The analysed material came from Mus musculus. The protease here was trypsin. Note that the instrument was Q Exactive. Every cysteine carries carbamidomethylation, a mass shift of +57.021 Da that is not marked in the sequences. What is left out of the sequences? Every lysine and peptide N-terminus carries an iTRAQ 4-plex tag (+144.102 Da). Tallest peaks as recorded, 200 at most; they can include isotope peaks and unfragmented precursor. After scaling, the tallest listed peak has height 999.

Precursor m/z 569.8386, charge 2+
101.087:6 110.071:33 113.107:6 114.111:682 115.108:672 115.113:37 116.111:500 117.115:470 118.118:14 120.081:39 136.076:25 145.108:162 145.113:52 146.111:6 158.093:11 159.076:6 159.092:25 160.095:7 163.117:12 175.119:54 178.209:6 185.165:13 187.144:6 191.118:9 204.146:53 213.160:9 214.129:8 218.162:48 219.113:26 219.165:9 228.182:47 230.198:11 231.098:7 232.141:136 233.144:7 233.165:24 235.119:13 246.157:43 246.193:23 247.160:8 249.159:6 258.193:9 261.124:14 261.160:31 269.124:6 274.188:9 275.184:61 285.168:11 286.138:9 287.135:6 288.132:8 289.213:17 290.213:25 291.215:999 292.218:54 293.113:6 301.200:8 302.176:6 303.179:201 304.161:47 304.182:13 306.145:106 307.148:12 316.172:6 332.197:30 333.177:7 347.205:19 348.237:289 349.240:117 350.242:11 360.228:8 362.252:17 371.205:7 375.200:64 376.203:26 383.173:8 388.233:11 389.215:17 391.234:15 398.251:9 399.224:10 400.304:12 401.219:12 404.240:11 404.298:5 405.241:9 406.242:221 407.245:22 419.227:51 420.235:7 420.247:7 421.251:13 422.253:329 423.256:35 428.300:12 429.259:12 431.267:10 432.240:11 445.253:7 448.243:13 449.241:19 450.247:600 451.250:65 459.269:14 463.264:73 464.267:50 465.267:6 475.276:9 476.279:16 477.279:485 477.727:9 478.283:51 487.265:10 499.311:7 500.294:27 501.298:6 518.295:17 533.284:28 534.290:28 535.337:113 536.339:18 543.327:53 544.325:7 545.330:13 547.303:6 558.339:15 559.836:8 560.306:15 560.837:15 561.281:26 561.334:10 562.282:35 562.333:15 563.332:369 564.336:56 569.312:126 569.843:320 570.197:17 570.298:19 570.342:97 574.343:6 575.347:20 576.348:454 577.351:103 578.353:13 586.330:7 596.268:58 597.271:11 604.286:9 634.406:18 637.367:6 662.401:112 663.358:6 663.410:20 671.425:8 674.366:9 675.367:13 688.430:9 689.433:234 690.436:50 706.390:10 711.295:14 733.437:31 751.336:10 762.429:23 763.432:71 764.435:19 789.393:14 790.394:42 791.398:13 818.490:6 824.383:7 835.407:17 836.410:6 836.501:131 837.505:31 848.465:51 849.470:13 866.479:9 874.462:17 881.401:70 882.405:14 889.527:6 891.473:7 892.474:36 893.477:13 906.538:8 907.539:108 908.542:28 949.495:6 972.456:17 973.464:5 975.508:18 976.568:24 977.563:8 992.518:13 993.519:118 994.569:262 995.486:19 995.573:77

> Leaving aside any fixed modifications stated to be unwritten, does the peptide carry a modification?
Negative.

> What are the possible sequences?
SAFLVADK
Probability: 99%
Next best: -

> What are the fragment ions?
114.111 = reporter ion, 115.108 = reporter ion, 115.113 = reporter ion, 116.111 = reporter ion, 117.115 = reporter ion, 118.118 = reporter ion iso1, 120.081 = immonium F, 145.108 = whole tag, 146.111 = whole tag iso1, 185.165 = int. LV-CO, 191.118 = int. AF-CO, 204.146 = a1, 213.160 = int. LV, 219.113 = int. AF, 232.141 = b1, 233.144 = b1 iso1, 233.165 = int. FL-CO, 261.160 = int. FL, 274.188 = y1-NH3, 275.184 = a2, 285.168 = b2-H2O, 286.138 = int. VAD, 291.215 = y1, 292.218 = y1 iso1, 303.179 = b2, 304.182 = b2 iso1, 332.197 = int. AFL, 360.228 = int. FLV, 388.233 = y2-H2O, 389.215 = y2-NH3, 399.224 = int. LVAD, 406.242 = y2, 407.245 = y2 iso1, 422.253 = a3, 423.256 = a3 iso1, 431.267 = int. AFLV, 432.240 = b3-H2O, 450.247 = b3, 451.250 = b3 iso1, 459.269 = y3-H2O, 477.279 = y3, 478.283 = y3 iso1, 535.337 = a4, 536.339 = a4 iso1, 558.339 = y4-H2O, 560.837 = parent-H2O 2+, 561.334 = parent-H2O 2+ iso1, 563.332 = b4, 564.336 = b4 iso1, 569.843 = parent 2+, 570.342 = parent 2+ iso1, 576.348 = y4, 577.351 = y4 iso1, 578.353 = y4 iso2, 634.406 = a5, 662.401 = b5, 663.410 = b5 iso1, 671.425 = y5-H2O, 689.433 = y5, 690.436 = y5 iso1, 733.437 = b6, 818.490 = y6-H2O, 836.501 = y6, 837.505 = y6 iso1, 848.465 = b7, 849.470 = b7 iso1, 889.527 = y7-H2O, 907.539 = y7, 908.542 = y7 iso1

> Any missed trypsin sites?
No missed cleavages.

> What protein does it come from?
Endoplasmin (Hsp90b1, P08113), residues 201 to 208.

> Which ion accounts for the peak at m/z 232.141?
Identity of m/z 232.141: b1 - the first residue (S), charge 1+.